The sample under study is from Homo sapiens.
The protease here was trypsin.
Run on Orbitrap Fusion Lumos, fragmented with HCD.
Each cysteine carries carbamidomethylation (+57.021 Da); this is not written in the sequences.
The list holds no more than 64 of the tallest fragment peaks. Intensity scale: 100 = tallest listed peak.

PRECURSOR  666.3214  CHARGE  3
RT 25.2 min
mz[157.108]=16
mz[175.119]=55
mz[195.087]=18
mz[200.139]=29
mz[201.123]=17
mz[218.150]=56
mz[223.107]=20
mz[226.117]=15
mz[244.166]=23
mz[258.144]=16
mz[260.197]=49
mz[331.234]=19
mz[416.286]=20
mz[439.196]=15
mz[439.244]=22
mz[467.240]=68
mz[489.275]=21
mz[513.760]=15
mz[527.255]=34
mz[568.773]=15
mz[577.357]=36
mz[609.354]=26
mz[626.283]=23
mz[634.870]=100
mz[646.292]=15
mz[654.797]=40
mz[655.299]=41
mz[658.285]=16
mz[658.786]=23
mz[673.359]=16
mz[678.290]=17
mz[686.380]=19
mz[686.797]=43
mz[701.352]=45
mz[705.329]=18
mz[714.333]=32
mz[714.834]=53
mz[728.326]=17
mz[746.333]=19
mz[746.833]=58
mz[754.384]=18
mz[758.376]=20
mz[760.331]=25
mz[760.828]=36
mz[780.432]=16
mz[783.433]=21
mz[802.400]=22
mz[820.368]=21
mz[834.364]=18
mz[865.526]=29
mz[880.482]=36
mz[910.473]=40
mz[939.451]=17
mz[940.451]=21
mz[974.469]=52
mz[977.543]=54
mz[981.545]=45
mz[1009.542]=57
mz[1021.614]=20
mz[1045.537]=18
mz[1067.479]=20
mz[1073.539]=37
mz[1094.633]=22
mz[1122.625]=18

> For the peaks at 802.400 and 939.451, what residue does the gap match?
The gap amounts to 137.051; the matching residue is histidine (H) at residue mass 137.059.

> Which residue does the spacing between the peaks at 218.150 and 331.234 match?
Subtraction gives 113.084, which matches the residue mass of leucine or isoleucine (L/I) (113.084).

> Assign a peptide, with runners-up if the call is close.
RFYPHTHNM[Oxidation]DGFFIAK (prob. 0.99)

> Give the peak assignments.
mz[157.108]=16 [n/a]
mz[175.119]=55 [n/a]
mz[195.087]=18 [n/a]
mz[200.139]=29 [y2-H2O]
mz[201.123]=17 [y2-NH3]
mz[218.150]=56 [y2]
mz[223.107]=20 [n/a]
mz[226.117]=15 [n/a]
mz[244.166]=23 [n/a]
mz[258.144]=16 [n/a]
mz[260.197]=49 [n/a]
mz[331.234]=19 [y3]
mz[416.286]=20 [n/a]
mz[439.196]=15 [n/a]
mz[439.244]=22 [a3]
mz[467.240]=68 [b3]
mz[489.275]=21 [n/a]
mz[513.760]=15 [n/a]
mz[527.255]=34 [b8++]
mz[568.773]=15 [n/a]
mz[577.357]=36 [n/a]
mz[609.354]=26 [n/a]
mz[626.283]=23 [n/a]
mz[634.870]=100 [n/a]
mz[646.292]=15 [n/a]
mz[654.797]=40 [n/a]
mz[655.299]=41 [n/a]
mz[658.285]=16 [b10++]
mz[658.786]=23 [b10++ 13C]
mz[673.359]=16 [a5]
mz[678.290]=17 [n/a]
mz[686.380]=19 [n/a]
mz[686.797]=43 [b11++]
mz[701.352]=45 [b5]
mz[705.329]=18 [n/a]
mz[714.333]=32 [n/a]
mz[714.834]=53 [n/a]
mz[728.326]=17 [n/a]
mz[746.333]=19 [n/a]
mz[746.833]=58 [n/a]
mz[754.384]=18 [n/a]
mz[758.376]=20 [n/a]
mz[760.331]=25 [b12++]
mz[760.828]=36 [b12++ 13C]
mz[780.432]=16 [n/a]
mz[783.433]=21 [n/a]
mz[802.400]=22 [b6]
mz[820.368]=21 [n/a]
mz[834.364]=18 [n/a]
mz[865.526]=29 [n/a]
mz[880.482]=36 [n/a]
mz[910.473]=40 [n/a]
mz[939.451]=17 [b7]
mz[940.451]=21 [n/a]
mz[974.469]=52 [n/a]
mz[977.543]=54 [n/a]
mz[981.545]=45 [n/a]
mz[1009.542]=57 [n/a]
mz[1021.614]=20 [n/a]
mz[1045.537]=18 [n/a]
mz[1067.479]=20 [n/a]
mz[1073.539]=37 [n/a]
mz[1094.633]=22 [n/a]
mz[1122.625]=18 [n/a]

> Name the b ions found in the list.
b3, b5, b6, b7, b8, b10, b11 and b12.

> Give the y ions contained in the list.
y2 and y3.

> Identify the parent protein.
28S rRNA (cytosine(4447)-C(5))-methyltransferase (NOP2, P46087), residues 568 to 583.

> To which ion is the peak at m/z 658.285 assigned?
m/z: 658.285 | Ion: b10++ | Description: the first 10 residues (RFYPHTHNMD), charge 2+